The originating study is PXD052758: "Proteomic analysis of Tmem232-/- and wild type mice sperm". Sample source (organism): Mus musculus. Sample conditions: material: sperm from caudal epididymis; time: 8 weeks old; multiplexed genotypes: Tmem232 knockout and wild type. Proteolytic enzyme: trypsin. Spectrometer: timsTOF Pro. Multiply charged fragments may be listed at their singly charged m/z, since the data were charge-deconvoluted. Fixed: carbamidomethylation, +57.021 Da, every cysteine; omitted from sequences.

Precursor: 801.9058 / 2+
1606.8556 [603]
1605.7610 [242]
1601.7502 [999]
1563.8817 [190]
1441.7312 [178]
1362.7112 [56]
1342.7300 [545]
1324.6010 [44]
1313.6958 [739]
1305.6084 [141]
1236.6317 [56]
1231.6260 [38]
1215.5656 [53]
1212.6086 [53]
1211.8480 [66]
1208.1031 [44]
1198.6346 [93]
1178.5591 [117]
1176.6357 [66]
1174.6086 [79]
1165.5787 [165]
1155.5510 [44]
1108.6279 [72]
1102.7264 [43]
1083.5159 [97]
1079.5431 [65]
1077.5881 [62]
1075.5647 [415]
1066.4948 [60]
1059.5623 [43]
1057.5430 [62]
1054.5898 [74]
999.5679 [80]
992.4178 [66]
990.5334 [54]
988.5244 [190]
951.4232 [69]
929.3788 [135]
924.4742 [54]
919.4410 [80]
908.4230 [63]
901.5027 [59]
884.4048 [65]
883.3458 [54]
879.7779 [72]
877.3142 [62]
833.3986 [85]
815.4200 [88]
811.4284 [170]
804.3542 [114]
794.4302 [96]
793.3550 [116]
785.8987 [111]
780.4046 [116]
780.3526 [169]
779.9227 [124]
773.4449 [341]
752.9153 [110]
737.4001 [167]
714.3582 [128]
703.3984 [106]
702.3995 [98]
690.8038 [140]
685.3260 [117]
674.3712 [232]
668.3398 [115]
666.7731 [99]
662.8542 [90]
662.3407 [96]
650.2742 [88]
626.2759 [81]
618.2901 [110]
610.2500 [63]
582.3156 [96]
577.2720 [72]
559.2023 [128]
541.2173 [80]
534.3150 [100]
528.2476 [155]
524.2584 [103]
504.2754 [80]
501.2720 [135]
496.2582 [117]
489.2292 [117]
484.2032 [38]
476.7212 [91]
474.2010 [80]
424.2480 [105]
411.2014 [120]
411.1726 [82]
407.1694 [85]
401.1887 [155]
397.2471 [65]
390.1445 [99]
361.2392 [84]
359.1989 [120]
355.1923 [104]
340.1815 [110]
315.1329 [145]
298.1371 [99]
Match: MEPAVSSQAAIEELK
Probability: 99%
Modifications: none
Theoretical neutral mass: 1601.7971 Da
Precursor mass error: -0.0 ppm
Intensity explained: 16%
Backbone bonds with an ion: 7 of 14
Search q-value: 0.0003
Residues whose order the peaks leave open: M1-E2, P3-A4, A10-K15
Peak assignments:
1342.7300,y13
1075.5647,y10
773.4449,y7
988.5244,y9
528.2476,b5
702.3995,y6
662.8542,y13-18^2+
411.1726,b4-18
1174.6086,y11
1057.5430,y10-18
901.5027,y8